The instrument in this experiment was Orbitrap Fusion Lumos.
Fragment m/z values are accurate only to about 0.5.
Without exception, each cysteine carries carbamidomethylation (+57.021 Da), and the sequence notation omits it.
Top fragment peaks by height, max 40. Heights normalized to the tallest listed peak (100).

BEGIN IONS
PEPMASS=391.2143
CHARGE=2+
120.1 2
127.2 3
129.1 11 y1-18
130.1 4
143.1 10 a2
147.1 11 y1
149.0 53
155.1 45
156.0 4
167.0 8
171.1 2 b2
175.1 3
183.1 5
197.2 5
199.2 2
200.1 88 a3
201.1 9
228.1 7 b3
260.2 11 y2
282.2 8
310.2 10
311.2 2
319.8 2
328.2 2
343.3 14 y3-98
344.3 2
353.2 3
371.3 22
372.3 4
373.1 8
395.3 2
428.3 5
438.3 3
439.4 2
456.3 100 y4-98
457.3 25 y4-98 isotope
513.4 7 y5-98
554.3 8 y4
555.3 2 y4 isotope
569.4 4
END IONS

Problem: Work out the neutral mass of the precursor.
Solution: Neutral mass: 780.414 Da; formula: (m/z − 1.00728) × 2.

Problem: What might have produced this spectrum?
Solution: GLGIT(ph)IK
How sure: 98%
Other candidates: n/a

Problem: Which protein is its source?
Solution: Magnesium transporter NIPA4 (NIPAL4, Q0D2K0), residues 244 to 250.